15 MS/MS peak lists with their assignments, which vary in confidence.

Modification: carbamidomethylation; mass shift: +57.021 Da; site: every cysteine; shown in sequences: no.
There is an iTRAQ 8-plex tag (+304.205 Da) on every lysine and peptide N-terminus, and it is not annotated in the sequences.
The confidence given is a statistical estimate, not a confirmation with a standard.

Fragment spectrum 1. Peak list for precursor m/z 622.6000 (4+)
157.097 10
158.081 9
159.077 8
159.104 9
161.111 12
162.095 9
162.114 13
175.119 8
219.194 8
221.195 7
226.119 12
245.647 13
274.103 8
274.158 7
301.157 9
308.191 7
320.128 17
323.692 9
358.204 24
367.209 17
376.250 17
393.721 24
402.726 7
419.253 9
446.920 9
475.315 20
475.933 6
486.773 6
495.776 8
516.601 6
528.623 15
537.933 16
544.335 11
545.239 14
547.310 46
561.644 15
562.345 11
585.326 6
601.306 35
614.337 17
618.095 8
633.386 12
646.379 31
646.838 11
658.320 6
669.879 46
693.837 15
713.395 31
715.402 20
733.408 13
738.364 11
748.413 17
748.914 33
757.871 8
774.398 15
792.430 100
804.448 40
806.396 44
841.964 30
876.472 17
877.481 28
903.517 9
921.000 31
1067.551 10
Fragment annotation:
internal GV 157.097
internal SA 159.077
y1 175.119
y6^2+ 301.157
b1 419.253
y10^3+ 446.920
y11^3+ 475.933
y13^3+ 528.623
b3 547.310
y14^3+ 561.644
y15^3+ 585.326
y6 601.306
y16^3+ 614.337
precursor-NH3^4+ 618.095
b4 646.379
y10^2+ 669.879
y11^2+ 713.395
b5-H2O 715.402
b5 733.408
y7 738.364
y12^2+ 748.914
y13^2+ 792.430
b6 804.448
y14^2+ 841.964
y15^2+ 877.481
b7 903.517
y16^2+ 921.000
Best candidate: NAGVSAVSASPAKHPTGGNR selected as M+1 - very strong
Theoretical neutral mass: 2485.3611 Da | Matched intensity: 57% | Precursor neutral mass: 2486.371 Da (M+1 peak) | Residues whose order the peaks leave open: A2-G3, P11-K13, P15-N19

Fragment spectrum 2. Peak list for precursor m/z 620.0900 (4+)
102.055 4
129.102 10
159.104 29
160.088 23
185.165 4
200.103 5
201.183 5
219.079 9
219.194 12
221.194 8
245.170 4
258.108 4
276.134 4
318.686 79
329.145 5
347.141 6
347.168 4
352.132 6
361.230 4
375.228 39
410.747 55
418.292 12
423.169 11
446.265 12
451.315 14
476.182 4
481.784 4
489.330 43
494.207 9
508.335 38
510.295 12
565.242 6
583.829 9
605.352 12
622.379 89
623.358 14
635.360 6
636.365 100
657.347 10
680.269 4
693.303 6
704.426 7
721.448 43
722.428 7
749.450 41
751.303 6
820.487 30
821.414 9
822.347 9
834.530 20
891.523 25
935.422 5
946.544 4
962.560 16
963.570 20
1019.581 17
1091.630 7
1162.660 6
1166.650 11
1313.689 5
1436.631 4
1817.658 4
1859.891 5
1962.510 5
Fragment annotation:
imm(E) 102.055
internal AAG 200.103
internal AGF 276.134
internal AQE 329.145
internal M[Oxidation]AQ 347.141
internal AAGF 347.168
internal GFM[Oxidation] 352.132
b1 418.292
internal AGFM[Oxidation] 423.169
y1 451.315
internal M[Oxidation]AQE 476.182
b2 489.330
internal FM[Oxidation]AQ 494.207
y2 508.335
y3-H2O 605.352
y3 623.358
b3 636.365
y4-H2O 704.426
a4 721.448
y4 722.428
b4 749.450
b5 820.487
b6 891.523
y6-H2O 946.544
b7 962.560
b7 13C 963.570
b8 1019.581
b9 1166.650
b10 1313.689
Best candidate: LAM[Oxidation]LAAAGFM[Oxidation]AQELVDGK selected as M+1 - very strong
Theoretical neutral mass: 2475.3327 Da | Matched intensity: 50% | Precursor neutral mass: 2476.331 Da (M+1 peak) | Residues whose order the peaks leave open: A11-L14

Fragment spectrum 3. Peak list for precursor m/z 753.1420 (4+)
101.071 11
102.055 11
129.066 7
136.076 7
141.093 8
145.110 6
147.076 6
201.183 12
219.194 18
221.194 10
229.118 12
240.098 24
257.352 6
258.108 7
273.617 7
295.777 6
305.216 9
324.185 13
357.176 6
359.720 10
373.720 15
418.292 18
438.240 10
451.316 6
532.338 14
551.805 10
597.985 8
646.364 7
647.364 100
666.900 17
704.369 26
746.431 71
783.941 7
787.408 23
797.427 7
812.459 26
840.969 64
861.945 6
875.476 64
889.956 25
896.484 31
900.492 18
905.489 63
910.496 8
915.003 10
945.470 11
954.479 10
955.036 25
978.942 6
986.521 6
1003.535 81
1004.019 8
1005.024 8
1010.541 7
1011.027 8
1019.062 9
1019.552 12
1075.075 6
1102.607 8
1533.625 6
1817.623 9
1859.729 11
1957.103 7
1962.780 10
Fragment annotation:
imm(Q) 101.071
imm(E) 102.055
internal GA 129.066
imm(Y) 136.076
internal VE 229.118
internal EQ-H2O 240.098
internal EQ 258.108
cleaved tag 305.216
internal VEQ 357.176
b1 418.292
b2 532.338
b3 647.364
y10-H3PO4^2+ 666.900
b4 746.431
y12-H3PO4^2+ 783.941
y8-H3PO4 787.408
y11^2+ 797.427
y13-H3PO4^2+ 812.459
y14-H3PO4^2+ 840.969
b5 875.476
y14^2+ 889.956
y9-H3PO4 900.492
y15-H3PO4^2+ 905.489
y15-H2O^2+ 945.470
y15^2+ 954.479
y16-H3PO4^2+ 955.036
b6 1003.535
y16^2+ 1004.019
y17-H3PO4^2+ 1019.062
y17-H3PO4^2+ 13C 1019.552
b7 1102.607
Best candidate: LNDVEQVEGGAYKLTGNTGS[Phospho]LR - weak; or LNDVEQVEGGAYKLTGNT[Phospho]GSLR - weak
Precursor neutral mass: 3008.539 Da

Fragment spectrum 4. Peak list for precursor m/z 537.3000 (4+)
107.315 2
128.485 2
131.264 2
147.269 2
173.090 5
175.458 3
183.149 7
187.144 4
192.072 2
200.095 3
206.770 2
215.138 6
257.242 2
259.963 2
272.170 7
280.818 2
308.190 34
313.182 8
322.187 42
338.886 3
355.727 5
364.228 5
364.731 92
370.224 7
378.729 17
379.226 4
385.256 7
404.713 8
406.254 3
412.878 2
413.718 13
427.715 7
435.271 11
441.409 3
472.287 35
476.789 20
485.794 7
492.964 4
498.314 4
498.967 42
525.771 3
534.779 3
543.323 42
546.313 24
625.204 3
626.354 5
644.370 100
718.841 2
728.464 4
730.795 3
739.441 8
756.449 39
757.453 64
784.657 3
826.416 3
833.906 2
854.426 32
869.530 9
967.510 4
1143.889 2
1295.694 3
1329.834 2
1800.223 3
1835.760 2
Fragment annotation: no assignments
Best candidate: unidentified
Precursor neutral mass: 2145.171 Da

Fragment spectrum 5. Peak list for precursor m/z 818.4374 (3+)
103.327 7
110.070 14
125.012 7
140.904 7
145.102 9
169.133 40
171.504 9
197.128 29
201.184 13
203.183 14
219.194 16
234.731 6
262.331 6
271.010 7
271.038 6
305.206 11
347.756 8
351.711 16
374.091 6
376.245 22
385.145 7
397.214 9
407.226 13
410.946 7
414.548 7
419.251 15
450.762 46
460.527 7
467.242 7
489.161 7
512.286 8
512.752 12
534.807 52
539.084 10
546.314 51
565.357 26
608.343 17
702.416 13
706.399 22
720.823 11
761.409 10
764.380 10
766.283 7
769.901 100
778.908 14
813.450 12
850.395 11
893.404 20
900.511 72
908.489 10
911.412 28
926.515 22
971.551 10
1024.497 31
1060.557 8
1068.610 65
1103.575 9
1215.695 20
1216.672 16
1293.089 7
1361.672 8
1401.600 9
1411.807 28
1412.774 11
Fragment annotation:
imm(H) 110.070
internal PV-CO 169.133
internal PV 197.128
cleaved tag 305.206
y3^2+ 351.711
b1 376.245
y5^2+ 450.762
internal PVFPA 512.286
y7^2+ 534.807
b3-H3PO4 546.314
y2 565.357
y8^2+ 608.343
y3 702.416
y10^2+ 706.399
y12^2+ 813.450
y5 900.511
b6-H2O 911.412
y6 971.551
b7-H2O 1024.497
y7 1068.610
y8 1215.695
y10 1411.807
Best candidate: ATS[Phospho]PSTIPVFPAPTHNK - strong; or AT[Phospho]SPSTIPVFPAPTHNK - very weak
Theoretical neutral mass: 2452.2977 Da | Matched intensity: 56% | Precursor neutral mass: 2452.290 Da | Residues whose order the peaks leave open: T2-S5, T6-I7, P8-V9, P13-T14, N16-K17

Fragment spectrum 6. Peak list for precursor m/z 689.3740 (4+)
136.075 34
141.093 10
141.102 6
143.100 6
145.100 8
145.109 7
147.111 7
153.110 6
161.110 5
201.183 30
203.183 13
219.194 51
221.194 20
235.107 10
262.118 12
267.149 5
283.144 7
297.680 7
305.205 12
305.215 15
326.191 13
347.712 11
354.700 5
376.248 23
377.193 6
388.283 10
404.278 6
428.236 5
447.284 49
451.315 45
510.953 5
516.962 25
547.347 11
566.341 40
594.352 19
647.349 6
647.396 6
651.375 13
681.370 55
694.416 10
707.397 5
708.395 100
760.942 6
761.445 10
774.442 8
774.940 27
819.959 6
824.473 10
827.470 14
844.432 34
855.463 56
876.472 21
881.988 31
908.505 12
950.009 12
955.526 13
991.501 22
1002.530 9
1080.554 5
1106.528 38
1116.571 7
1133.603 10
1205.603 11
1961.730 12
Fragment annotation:
imm(Y) 136.075
internal FN 262.118
cleaved tag 305.215
b1 376.248
b2 447.284
y1 451.315
internal NK 547.347
y2 566.341
b3 594.352
internal KVD 647.396
b4 651.375
y3 681.370
internal FNK 694.416
b5 708.395
internal NKVD 761.445
b9^2+ 774.940
b10^2+ 824.473
a6 827.470
y4 844.432
b6 855.463
y9^2+ 876.472
b11^2+ 881.988
y10^2+ 950.009
b12^2+ 955.526
y5 991.501
b7 1002.530
y13^2+ 1080.554
y6 1106.528
b8 1116.571
y7 1205.603
Best candidate: AAFGGFFNKVDFYDDK selected as M+1 - very strong
Theoretical neutral mass: 2752.4629 Da | Matched intensity: 68% | Precursor neutral mass: 2753.467 Da (M+1 peak) | Residues whose order the peaks leave open: none

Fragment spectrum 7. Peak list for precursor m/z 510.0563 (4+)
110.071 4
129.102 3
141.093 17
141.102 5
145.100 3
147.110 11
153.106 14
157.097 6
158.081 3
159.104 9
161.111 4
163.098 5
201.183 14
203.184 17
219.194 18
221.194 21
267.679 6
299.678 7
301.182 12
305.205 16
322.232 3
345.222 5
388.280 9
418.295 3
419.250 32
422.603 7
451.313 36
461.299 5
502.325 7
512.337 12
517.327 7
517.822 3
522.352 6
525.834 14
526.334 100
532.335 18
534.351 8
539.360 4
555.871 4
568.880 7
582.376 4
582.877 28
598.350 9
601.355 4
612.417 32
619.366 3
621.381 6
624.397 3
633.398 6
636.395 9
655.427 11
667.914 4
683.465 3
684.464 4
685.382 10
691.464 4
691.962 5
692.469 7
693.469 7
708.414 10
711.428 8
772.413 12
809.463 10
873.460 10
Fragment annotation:
y2-CH4SO^2+ 267.679
y2^2+ 299.678
cleaved tag 305.205
b1 419.250
y1 451.313
b4-H2O^2+ 517.327
b4-NH3^2+ 517.822
b4^2+ 526.334
b2 532.335
y2-CH4SO 534.351
b5^2+ 582.877
y2 598.350
b3-H2O 601.355
b3 619.366
y3-CH4SO 621.381
b6-H2O^2+ 624.397
b6^2+ 633.398
b7-H2O^2+ 667.914
y3 685.382
y4-CH4SO 708.414
b8-H2O^2+ 711.428
y4 772.413
y5-CH4SO 809.463
y5 873.460
Best candidate: NLSKITSSM[Oxidation]K - very strong
Theoretical neutral mass: 2036.2068 Da | Matched intensity: 51% | Precursor neutral mass: 2036.196 Da | Residues whose order the peaks leave open: none

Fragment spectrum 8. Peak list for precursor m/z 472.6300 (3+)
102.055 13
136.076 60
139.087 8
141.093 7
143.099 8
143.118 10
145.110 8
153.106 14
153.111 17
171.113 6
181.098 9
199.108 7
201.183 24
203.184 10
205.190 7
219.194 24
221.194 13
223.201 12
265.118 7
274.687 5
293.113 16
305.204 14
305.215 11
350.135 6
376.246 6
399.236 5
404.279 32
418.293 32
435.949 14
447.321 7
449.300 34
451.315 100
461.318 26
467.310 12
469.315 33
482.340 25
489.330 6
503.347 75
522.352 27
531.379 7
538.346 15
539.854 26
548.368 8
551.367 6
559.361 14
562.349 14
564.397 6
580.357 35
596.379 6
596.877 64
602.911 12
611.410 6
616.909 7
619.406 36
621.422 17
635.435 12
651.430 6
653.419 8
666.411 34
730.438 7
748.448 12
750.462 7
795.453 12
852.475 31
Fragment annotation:
imm(E) 102.055
imm(Y) 136.076
cleaved tag 305.215
internal YEG 350.135
b1 404.279
y1 451.315
b2 503.347
y2 564.397
y3 621.422
b3 666.411
y4 750.462
b4 795.453
b5 852.475
Best candidate: VVYEGLK - very strong
Theoretical neutral mass: 1414.8645 Da | Matched intensity: 35% | Precursor neutral mass: 1414.868 Da | Residues whose order the peaks leave open: none

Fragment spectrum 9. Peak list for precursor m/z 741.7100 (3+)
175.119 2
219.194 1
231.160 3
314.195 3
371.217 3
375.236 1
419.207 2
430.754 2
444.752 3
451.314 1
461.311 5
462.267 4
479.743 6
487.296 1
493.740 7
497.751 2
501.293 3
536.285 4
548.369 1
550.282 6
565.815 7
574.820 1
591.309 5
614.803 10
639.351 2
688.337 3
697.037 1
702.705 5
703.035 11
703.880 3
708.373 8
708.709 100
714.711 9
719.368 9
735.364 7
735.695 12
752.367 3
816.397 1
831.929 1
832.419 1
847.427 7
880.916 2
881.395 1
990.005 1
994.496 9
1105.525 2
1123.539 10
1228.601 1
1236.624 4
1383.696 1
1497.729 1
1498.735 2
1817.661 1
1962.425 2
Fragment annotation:
y1 175.119
b1^2+ 231.160
b3-H3PO4^2+ 314.195
b4-H3PO4^2+ 371.217
y3 375.236
b5-H3PO4^2+ 444.752
b1 461.311
y4 462.267
b5^2+ 493.740
y8^2+ 497.751
b6-H3PO4^2+ 501.293
b6^2+ 550.282
b7-H3PO4^2+ 565.815
y5 591.309
b7^2+ 614.803
b8-H3PO4^2+ 639.351
b8^2+ 688.337
precursor-H3PO4^3+ 708.709
y6 719.368
precursor-H2O^3+ 735.364
precursor-NH3^3+ 735.695
b9^2+ 752.367
b10^2+ 816.397
b11-H3PO4^2+ 831.929
b11-H3PO4^2+ 13C 832.419
y7 847.427
b11^2+ 880.916
y14^2+ 881.395
y8 994.496
y9-H2O 1105.525
y9 1123.539
b7 1228.601
y10 1236.624
y11 1383.696
y12 1497.729
y12 13C 1498.735
Best candidate: RPS[Phospho]NFLEFQQESLSR selected as M+1 - strong
Theoretical neutral mass: 2221.0836 Da | Matched intensity: 80% | Precursor neutral mass: 2222.108 Da (M+1 peak) | Residues whose order the peaks leave open: P2-S3, L13-S14

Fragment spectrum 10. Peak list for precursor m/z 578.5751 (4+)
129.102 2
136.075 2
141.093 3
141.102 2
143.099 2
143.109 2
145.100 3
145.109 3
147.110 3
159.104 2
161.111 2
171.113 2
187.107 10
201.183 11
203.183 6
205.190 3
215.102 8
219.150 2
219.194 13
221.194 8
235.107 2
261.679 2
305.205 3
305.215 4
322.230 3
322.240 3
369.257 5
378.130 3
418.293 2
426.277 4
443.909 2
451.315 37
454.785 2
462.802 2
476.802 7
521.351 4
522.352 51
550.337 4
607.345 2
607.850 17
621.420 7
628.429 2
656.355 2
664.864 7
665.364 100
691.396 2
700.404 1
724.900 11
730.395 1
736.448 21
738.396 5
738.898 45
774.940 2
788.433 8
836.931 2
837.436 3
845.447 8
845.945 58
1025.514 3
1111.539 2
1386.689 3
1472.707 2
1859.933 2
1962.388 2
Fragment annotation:
internal VA 171.113
internal VD-CO 187.107
internal VD 215.102
y2^2+ 261.679
cleaved tag 305.215
b1^2+ 369.257
internal FDD 378.130
b2^2+ 426.277
y1 451.315
b3^2+ 476.802
y2 522.352
b4^2+ 550.337
b5^2+ 607.850
y3 621.420
b6-H2O^2+ 656.355
b6^2+ 665.364
y4 736.448
b7^2+ 738.898
b8^2+ 788.433
b9-H2O^2+ 836.931
b9-NH3^2+ 837.436
b9^2+ 845.945
Best candidate: KNTFDDFVDVAK - very strong
Theoretical neutral mass: 2310.2988 Da | Matched intensity: 73% | Precursor neutral mass: 2310.271 Da | Residues whose order the peaks leave open: none

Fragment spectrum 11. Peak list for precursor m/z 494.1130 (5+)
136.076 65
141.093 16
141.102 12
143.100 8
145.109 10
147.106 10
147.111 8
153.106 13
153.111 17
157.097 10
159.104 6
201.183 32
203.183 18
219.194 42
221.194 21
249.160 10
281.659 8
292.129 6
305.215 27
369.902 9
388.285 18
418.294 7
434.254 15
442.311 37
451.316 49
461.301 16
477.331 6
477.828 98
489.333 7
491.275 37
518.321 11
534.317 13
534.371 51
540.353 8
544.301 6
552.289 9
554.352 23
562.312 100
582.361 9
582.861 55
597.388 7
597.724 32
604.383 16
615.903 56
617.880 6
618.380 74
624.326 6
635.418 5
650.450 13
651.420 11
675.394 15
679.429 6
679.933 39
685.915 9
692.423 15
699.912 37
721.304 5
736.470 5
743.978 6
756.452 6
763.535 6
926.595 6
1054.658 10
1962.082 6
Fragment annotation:
imm(Y) 136.076
internal GAY 292.129
cleaved tag 305.215
b1 434.254
y2^2+ 442.311
y1 451.316
y3^2+ 477.828
b2 491.275
a3 534.317
y4^2+ 534.371
b3-H2O 544.301
b5^2+ 554.352
b3 562.312
b6^2+ 582.861
y8^3+ 597.724
y5^2+ 615.903
b7^2+ 618.380
y9^3+ 635.418
y6^2+ 651.420
b4 675.394
y7^2+ 679.933
b8^2+ 699.912
b9^2+ 756.452
Best candidate: EGALKGAYIAKK selected as M+1 - very strong
Theoretical neutral mass: 2464.5452 Da | Matched intensity: 65% | Precursor neutral mass: 2465.529 Da (M+1 peak) | Residues whose order the peaks leave open: none

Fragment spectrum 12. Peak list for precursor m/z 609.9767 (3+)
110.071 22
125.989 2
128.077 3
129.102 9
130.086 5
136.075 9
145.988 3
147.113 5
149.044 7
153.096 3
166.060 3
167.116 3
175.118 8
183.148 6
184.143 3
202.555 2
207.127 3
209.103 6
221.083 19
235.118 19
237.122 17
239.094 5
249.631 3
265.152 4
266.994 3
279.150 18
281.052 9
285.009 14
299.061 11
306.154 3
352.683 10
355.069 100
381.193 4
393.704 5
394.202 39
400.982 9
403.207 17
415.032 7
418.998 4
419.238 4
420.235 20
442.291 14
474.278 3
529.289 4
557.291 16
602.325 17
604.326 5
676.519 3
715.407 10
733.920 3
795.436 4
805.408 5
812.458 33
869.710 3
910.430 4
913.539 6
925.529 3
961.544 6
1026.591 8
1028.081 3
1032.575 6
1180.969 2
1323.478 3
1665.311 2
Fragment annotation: no assignments
Best candidate: not identified
Precursor neutral mass: 1826.908 Da

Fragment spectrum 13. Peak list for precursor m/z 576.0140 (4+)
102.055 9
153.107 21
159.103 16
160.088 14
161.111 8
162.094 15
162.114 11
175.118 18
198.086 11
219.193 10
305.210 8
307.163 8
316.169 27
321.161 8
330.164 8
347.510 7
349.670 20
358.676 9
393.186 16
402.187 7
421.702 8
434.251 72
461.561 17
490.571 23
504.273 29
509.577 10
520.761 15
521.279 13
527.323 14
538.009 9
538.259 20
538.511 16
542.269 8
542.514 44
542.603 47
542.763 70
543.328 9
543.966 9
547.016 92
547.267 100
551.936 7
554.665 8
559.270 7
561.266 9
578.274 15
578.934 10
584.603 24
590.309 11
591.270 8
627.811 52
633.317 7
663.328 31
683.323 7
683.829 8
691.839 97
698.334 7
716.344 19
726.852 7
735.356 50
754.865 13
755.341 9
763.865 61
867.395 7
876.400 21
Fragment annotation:
imm(E) 102.055
y1 175.118
cleaved tag 305.210
internal ESL 330.164
y8^3+ 347.510
b1 434.251
y12^3+ 461.561
y13^3+ 490.571
y4 504.273
y14^3+ 509.577
y8^2+ 520.761
b2 521.279
y9^2+ 578.274
b3-H3PO4 590.309
y10^2+ 627.811
y5 633.317
y11^2+ 663.328
y12-NH3^2+ 683.323
y12-NH3^2+ 13C 683.829
y12^2+ 691.839
y13^2+ 735.356
y14-H2O^2+ 754.865
y14-NH3^2+ 755.341
y14^2+ 763.865
y7-NH3 867.395
Best candidate: ESS[Phospho]SGSGAVDRNHESLER - weak; or ESSS[Phospho]GSGAVDRNHESLER - very weak; or ESSSGS[Phospho]GAVDRNHESLER - very weak; or ES[Phospho]SSGSGAVDRNHESLER - very weak
Precursor neutral mass: 2300.027 Da

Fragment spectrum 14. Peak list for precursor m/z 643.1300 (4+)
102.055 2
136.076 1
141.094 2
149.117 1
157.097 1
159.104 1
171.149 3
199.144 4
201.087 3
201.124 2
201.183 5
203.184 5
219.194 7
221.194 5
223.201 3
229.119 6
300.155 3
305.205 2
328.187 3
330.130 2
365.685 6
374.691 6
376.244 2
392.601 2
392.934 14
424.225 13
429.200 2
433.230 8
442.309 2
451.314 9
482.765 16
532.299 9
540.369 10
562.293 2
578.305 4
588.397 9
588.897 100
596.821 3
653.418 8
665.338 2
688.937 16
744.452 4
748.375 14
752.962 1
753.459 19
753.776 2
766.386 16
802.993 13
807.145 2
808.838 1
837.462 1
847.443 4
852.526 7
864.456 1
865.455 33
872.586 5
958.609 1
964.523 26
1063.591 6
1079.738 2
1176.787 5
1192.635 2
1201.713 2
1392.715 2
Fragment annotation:
imm(E) 102.055
internal VV-CO 171.149
internal VV 199.144
internal EA 201.087
internal TV 201.124
internal VE 229.119
internal VEA 300.155
internal VVE 328.187
internal EAE 330.130
y5^3+ 392.934
internal VEAE 429.200
y2^2+ 442.309
y1 451.314
y4^2+ 540.369
b3 578.305
y5^2+ 588.897
y6^2+ 653.418
b4 665.338
y7^2+ 688.937
y8-H2O^2+ 744.452
b5-H2O 748.375
y8^2+ 753.459
b5 766.386
y9^2+ 802.993
a6 837.462
b6-H2O 847.443
y10^2+ 852.526
b6 865.455
b7 964.523
b8 1063.591
y4 1079.738
y5 1176.787
b9 1192.635
b11 1392.715
Best candidate: ASDSTVVVEAEPPVKK selected as M+1 - very strong
Theoretical neutral mass: 2567.4938 Da | Matched intensity: 73% | Precursor neutral mass: 2568.491 Da (M+1 peak) | Residues whose order the peaks leave open: A1-D3, P13-V14

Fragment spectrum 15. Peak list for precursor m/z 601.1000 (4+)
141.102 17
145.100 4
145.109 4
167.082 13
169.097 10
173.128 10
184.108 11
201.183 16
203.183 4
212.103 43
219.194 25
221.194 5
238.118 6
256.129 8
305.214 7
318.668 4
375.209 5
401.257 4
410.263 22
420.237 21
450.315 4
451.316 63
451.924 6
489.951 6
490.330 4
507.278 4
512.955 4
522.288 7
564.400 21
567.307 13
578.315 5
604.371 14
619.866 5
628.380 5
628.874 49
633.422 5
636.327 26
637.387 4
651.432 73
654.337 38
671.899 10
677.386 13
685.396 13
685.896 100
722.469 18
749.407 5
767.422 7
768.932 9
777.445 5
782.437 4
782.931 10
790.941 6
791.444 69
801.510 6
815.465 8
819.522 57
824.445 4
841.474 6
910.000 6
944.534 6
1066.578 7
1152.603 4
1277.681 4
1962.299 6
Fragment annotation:
internal PA-CO 141.102
internal PA 169.097
internal NP-CO 184.108
internal NP 212.103
internal PAS-H2O 238.118
internal PAS 256.129
cleaved tag 305.214
y5-H2O^2+ 401.257
y5^2+ 410.263
b1 420.237
y1 451.316
internal GK 490.330
y2 564.400
b2 567.307
internal GKN 604.371
b6-H2O^2+ 619.866
b6^2+ 628.874
y3-H2O 633.422
b3-H2O 636.327
y3 651.432
b3 654.337
b7-NH3^2+ 677.386
b7^2+ 685.896
y4 722.469
b4-H2O 749.407
b4 767.422
b9-H2O^2+ 782.437
b9-NH3^2+ 782.931
b9^2+ 791.444
y5-H2O 801.510
y5 819.522
b5 824.445
b12-H2O^2+ 910.000
Best candidate: DFSIGKNPNPASIK selected as M+1 - strong; or DFSIGKNPN[Deamidated]PASIK - very weak
Theoretical neutral mass: 2399.3941 Da | Matched intensity: 78% | Precursor neutral mass: 2400.371 Da (M+1 peak) | Residues whose order the peaks leave open: P8-N9

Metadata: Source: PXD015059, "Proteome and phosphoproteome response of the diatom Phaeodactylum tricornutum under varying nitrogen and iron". Source species: Phaeodactylum tricornutum. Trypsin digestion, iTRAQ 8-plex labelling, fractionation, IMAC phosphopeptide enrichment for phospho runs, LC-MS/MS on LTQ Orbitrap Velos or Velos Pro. Acquisition instrument: LTQ Orbitrap Velos.